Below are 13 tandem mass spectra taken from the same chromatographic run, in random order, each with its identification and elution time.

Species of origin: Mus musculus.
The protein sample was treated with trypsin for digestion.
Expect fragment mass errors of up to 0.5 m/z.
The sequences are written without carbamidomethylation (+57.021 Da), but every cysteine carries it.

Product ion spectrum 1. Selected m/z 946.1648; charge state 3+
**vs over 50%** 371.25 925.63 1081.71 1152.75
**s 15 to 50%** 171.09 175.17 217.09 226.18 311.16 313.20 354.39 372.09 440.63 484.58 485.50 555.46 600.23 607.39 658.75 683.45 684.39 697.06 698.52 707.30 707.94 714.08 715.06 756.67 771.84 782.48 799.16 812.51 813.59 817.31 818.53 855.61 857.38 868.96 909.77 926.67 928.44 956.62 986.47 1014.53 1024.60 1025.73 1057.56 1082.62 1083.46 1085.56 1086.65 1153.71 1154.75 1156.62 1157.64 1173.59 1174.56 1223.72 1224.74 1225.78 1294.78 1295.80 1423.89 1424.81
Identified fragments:
mz,ion
175.17,y1
371.25,y3
555.46,y5
683.45,y6
812.51,y7
925.63,y8
1024.60,y9
1081.71,y10
1152.75,y11
1223.72,y12
1294.78,y13
1423.89,y14
171.09,b2
600.23,b6
1085.56,b10
1156.62,b11
707.30,b13++
771.84,b14++
698.52,b13-H2O++
1057.56,a10
956.62,b9 or b19++
372.09,y3 isotope
813.59,y7 isotope
926.67,y8 isotope
1082.62,y10 isotope
1086.65,b10 isotope
1153.71,y11 isotope
1157.64,b11 isotope
1224.74,y12 isotope
1295.80,y13 isotope
1424.81,y14 isotope
Match: VAEQTAAREEAKEEAAAGVLEQAIPVR
Confidence in the match: high
Next best: none
Recorded at 55.1 min

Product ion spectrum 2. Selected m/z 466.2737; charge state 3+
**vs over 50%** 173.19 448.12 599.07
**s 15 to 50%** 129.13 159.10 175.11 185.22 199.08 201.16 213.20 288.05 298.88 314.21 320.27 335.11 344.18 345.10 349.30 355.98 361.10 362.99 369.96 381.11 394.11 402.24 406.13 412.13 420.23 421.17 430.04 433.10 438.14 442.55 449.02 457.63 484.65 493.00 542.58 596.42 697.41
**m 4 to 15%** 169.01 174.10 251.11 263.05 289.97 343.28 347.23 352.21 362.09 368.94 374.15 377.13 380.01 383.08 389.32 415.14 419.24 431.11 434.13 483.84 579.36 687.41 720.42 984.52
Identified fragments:
mz,ion
175.11,y1
402.24,y3
596.42,y5
298.88,y5++
697.41,y6
349.30,y6++
442.55,y7++
984.52,y8
493.00,y8++
542.58,y9++
599.07,y10++
201.16,b2
314.21,b3
579.36,y5-NH3
173.19,a2
159.10,W immonium
Match: TVLVTWTPPRAR
Confidence in the match: high
Next best: none
Recorded at 50.8 min

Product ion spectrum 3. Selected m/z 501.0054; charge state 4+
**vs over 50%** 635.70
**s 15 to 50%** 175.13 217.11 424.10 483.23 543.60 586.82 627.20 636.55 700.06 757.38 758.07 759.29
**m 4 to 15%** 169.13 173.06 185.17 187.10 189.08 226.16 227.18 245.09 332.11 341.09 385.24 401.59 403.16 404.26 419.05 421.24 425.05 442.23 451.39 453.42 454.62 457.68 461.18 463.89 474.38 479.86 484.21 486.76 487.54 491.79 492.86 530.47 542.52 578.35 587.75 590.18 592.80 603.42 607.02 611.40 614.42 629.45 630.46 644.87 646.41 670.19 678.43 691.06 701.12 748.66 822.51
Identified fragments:
mz,ion
175.13,y1
646.41,y5
586.82,y10++
635.70,y11++
424.10,y11+++
700.06,y12++
757.38,y13++
173.06,b2
678.43,b13++
543.60,y9++ or b11++
Match: GDVSEDEPSLGRLNQTKR
Confidence in the match: high
Next best: none
Recorded at 33.5 min

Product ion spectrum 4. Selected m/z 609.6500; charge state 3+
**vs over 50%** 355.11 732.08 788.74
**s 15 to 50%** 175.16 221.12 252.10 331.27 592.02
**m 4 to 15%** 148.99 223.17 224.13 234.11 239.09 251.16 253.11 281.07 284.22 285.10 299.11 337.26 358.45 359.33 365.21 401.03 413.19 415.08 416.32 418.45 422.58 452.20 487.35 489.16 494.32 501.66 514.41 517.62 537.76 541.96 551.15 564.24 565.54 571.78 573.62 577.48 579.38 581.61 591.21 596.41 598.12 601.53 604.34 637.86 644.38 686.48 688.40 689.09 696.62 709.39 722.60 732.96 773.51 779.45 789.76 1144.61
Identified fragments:
mz,ion
175.16,y1
331.27,y3
358.45,y6++
487.35,y8++
537.76,y9++
581.61,y10++
637.86,y11++
688.40,y12++
732.08,y13++
788.74,y14++
571.78,y15+++
252.10,b3
365.21,b4
452.20,b5
1144.61,y10-NH3
234.11,b3-H2O
Match: GGHLSTLSTEEIRDGVR
Confidence in the match: high
Next best: none
Recorded at 37.7 min

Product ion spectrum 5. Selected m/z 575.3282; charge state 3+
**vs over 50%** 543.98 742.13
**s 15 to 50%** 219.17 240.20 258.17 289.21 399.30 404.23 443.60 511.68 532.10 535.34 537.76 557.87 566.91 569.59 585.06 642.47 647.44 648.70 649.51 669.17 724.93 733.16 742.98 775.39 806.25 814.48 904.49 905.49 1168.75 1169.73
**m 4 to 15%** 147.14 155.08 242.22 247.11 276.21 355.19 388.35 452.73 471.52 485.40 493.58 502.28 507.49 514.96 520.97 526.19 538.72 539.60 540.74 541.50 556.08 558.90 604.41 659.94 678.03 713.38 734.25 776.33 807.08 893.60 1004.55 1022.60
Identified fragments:
mz,ion
147.14,y1
388.35,y3
814.48,y7
240.20,b2
258.17,y2-NH3
659.94,b12-H2O++
669.17,b12++ or b6
569.59,parent-H2O+++
Match: (pyro)-QQAQETLKNALKLQK
Confidence in the match: high
Next best: none
Recorded at 13.5 min

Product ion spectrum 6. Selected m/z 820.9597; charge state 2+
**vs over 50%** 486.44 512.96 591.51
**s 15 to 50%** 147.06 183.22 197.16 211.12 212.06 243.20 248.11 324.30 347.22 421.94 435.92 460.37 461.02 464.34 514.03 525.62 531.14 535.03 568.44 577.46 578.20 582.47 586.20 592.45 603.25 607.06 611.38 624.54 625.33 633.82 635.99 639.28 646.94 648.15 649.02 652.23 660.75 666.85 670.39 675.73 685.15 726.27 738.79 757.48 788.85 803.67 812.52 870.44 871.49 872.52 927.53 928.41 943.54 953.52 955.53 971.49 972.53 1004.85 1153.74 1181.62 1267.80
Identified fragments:
mz,ion
147.06,y1
248.11,y2
347.22,y3
460.37,y4
670.39,y6
586.20,b6
870.44,b8
435.92,b8++
971.49,b9
486.44,b9++
535.03,b10++
1181.62,b11
591.51,b11++
953.52,b9-H2O
871.49,b8 isotope
972.53,b9 isotope
Match: ISGGRDFHTPIIVTK
Confidence in the match: high
Next best: none
Recorded at 42.2 min

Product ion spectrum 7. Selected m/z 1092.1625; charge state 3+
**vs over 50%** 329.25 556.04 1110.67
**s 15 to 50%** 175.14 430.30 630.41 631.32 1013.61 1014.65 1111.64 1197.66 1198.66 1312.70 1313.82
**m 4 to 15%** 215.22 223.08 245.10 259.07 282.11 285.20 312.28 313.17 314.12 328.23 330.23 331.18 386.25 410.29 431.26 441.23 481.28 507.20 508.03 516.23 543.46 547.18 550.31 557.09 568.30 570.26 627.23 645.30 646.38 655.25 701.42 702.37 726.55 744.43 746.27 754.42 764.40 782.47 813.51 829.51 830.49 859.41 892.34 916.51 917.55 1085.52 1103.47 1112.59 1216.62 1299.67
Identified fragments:
mz,ion
175.14,y1
329.25,y3
430.30,y4
543.46,y5
630.41,y6
701.42,y7
829.51,y8
916.51,y9
1013.61,y10
1110.67,y11
556.04,y11++
1197.66,y12
1312.70,y13
764.40,y15++
516.23,b5
645.30,b6
744.43,b7
859.41,b8
1103.47,b10
1216.62,b11
312.28,y3-NH3
627.23,b6-H2O
1085.52,b10-H2O
1299.67,b12-H2O
431.26,y4 isotope
1014.65,y10 isotope
1111.64,y11 isotope
1198.66,y12 isotope
Match: LGSEEEVDEDLTVDESSQDSPPSQASLTPGR
Confidence in the match: high
Next best: none
Recorded at 50.4 min

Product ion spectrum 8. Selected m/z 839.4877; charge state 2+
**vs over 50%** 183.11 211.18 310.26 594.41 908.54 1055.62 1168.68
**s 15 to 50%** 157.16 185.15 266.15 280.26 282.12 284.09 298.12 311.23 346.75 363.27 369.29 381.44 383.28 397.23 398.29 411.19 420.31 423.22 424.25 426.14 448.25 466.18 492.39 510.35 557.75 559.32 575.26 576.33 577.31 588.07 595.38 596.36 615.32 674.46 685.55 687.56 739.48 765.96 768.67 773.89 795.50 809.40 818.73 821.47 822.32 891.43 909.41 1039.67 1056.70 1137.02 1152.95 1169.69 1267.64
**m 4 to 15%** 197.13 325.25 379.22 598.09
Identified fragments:
mz,ion
284.09,y2
398.29,y3
594.41,y5
821.47,y7
908.54,y8
1055.62,y9
1168.68,y10
1267.64,y11
739.48,y13++
298.12,b3
411.19,b4
510.35,b5
266.15,y2-H2O
577.31,y5-NH3
183.11,b2-H2O
280.26,b3-H2O
492.39,b5-H2O
383.28,a4
595.38,y5 isotope
822.32,y7 isotope
909.41,y8 isotope
1056.70,y9 isotope
1169.69,y10 isotope
Match: ISPLVLFSNLPVNHK
Confidence in the match: high
Next best: none
Recorded at 65.8 min

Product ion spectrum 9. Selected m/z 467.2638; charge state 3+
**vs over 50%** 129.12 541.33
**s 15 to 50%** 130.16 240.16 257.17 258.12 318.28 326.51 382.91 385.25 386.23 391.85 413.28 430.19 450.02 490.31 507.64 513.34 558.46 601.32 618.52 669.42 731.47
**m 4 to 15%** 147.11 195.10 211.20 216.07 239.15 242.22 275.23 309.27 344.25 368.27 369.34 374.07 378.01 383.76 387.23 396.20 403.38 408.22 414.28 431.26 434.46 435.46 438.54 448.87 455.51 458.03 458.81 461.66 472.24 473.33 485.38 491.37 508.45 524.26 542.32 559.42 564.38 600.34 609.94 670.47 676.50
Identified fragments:
mz,ion
147.11,y1
275.23,y2
403.38,y3
490.31,y4
731.47,y6
558.46,y9++
413.28,b4
541.33,b5
669.42,b6
129.12,y1-H2O
600.34,y5-H2O
601.32,y5-NH3
211.20,b2-NH3
396.20,b4-NH3
524.26,b5-NH3
382.91,b7-H2O++
257.17,a3 or y2-H2O
385.25,y3-H2O or a4
391.85,b7++ or y10+++
414.28,b4 isotope
491.37,y4 isotope
542.32,b5 isotope
670.47,b6 isotope
Match: ARGQQKIQSQQK
Confidence in the match: high
Next best: none
Recorded at 13.5 min

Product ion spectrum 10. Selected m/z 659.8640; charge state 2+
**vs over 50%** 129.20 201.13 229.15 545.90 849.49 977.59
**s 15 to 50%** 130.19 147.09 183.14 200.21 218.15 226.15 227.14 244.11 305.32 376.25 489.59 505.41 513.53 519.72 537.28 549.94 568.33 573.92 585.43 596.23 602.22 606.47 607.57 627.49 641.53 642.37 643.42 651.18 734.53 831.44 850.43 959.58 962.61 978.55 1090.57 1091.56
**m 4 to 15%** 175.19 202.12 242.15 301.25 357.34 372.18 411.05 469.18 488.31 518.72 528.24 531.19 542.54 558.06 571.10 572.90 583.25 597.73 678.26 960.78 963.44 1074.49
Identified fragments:
mz,ion
147.09,y1
218.15,y2
305.32,y3
376.25,y4
505.41,y5
606.47,y6
734.53,y7
849.49,y8
977.59,y9
489.59,y9++
1090.57,y10
545.90,y10++
229.15,b2
585.43,b5
129.20,y1-H2O
200.21,y2-H2O
488.31,y5-NH3
831.44,y8-H2O
959.58,y9-H2O
568.33,b5-NH3
201.13,a2
651.18,parent-H2O++
850.43,y8 isotope
978.55,y9 isotope
1091.56,y10 isotope
Match: DLIKDKTEASAK
Confidence in the match: high
Next best: none
Recorded at 21.6 min

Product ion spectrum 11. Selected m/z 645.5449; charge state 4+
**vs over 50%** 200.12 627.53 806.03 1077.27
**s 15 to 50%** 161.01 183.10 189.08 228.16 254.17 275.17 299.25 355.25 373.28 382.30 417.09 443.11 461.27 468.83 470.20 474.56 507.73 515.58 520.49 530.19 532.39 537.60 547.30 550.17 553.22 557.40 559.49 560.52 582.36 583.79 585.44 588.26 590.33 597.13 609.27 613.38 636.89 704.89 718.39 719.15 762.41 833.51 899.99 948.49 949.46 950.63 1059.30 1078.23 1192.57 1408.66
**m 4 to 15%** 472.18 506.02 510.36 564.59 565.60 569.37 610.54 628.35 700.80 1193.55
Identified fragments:
mz,ion
275.17,y2
461.27,y4
590.33,y5
718.39,y6
833.51,y7
948.49,y8
1192.57,y10
1408.66,y12
704.89,y12++
762.41,y13++
806.03,y14++
537.60,y14+++
899.99,y16++
950.63,y17++
1077.27,y20++
228.16,b2
299.25,b3
200.12,a2
949.46,y8 isotope
1193.55,y10 isotope
Match: NLAKPGVTSTSDSEDEDDQEGEKK
Confidence in the match: high
Next best: none
Recorded at 22.0 min

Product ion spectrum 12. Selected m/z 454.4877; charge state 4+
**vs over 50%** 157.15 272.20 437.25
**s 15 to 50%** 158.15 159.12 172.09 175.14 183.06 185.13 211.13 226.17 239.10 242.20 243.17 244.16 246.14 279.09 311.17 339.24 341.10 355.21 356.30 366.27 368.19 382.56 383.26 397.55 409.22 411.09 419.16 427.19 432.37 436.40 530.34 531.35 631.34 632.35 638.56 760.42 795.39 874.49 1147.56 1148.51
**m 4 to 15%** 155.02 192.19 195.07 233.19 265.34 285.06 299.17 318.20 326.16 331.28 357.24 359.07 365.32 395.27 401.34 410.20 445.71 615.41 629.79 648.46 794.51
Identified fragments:
mz,ion
175.14,y1
246.14,y2
383.26,y3
192.19,y3++
530.34,y4
631.34,y5
760.42,y6
874.49,y7
1147.56,y9
638.56,y10++
185.13,b2
242.20,b3
427.19,b5
366.27,y3-NH3
339.24,b4-NH3
409.22,b5-H2O
157.15,a2 or y1-H2O
159.12,W immonium
531.35,y4 isotope
632.35,y5 isotope
1148.51,y9 isotope
Match: AIGNALKSWNETFHAR
Confidence in the match: high
Next best: none
Recorded at 50.0 min

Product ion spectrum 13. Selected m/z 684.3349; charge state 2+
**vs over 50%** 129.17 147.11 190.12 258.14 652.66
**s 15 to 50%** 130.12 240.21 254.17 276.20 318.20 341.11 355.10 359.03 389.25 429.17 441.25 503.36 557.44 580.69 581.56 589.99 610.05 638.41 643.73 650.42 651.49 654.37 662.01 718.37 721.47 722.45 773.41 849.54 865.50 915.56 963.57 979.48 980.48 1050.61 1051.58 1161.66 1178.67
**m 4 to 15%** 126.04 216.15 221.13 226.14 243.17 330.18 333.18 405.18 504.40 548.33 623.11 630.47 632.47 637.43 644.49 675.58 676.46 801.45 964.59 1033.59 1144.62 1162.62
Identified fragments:
mz,ion
147.11,y1
276.20,y2
389.25,y3
503.36,y4
650.42,y5
721.47,y6
849.54,y7
963.57,y8
1050.61,y9
1178.67,y10
589.99,y10++
190.12,b1
318.20,b2
405.18,b3
718.37,b6
865.50,b7
979.48,b8
129.17,y1-H2O
258.14,y2-H2O
1033.59,y9-NH3
1161.66,y10-NH3
675.58,parent-H2O++
504.40,y4 isotope
651.49,y5 isotope
722.45,y6 isotope
964.59,y8 isotope
980.48,b8 isotope
1051.58,y9 isotope
1162.62,y10-NH3 isotope
Match: (ac)-M(ox)QSNKAFNLEK
Confidence in the match: high
Next best: none
Recorded at 35.6 min